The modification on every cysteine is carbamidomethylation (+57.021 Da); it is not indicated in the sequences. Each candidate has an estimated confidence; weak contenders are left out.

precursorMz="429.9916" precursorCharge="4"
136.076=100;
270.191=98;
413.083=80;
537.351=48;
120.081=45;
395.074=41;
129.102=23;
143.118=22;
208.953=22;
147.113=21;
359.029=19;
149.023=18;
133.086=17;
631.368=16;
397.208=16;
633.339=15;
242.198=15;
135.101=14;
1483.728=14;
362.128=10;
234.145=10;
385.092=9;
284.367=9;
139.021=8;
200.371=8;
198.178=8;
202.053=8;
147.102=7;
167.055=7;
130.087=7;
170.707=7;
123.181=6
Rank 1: RLPLGLYDGVHVYSK
Reliability: fairly high
Chemical formula: C80H125N21O21
Calculated monoisotopic mass: 1715.9359 Da
Matched intensity: 47%
Bonds covered: 6 of 14
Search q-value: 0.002
Matched peaks:
136.076=100 = immonium Y;
270.191=98 = b2;
413.083=80 = n/a;
537.351=48 = b5;
120.081=45 = n/a;
395.074=41 = n/a;
129.102=23 = y1-H2O;
143.118=22 = n/a;
208.953=22 = n/a;
147.113=21 = y1;
359.029=19 = n/a;
149.023=18 = n/a;
133.086=17 = n/a;
631.368=16 = n/a;
397.208=16 = y3;
633.339=15 = y5;
242.198=15 = a2;
135.101=14 = n/a;
1483.728=14 = n/a;
362.128=10 = n/a;
234.145=10 = y2;
385.092=9 = n/a;
284.367=9 = n/a;
139.021=8 = n/a;
200.371=8 = n/a;
198.178=8 = n/a;
202.053=8 = n/a;
147.102=7 = n/a;
167.055=7 = n/a;
130.087=7 = y1-NH3;
170.707=7 = n/a;
123.181=6 = n/a

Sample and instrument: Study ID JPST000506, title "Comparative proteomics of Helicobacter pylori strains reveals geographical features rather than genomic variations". The sample: organism: Helicobacter pylori. Protein cleavage by trypsin.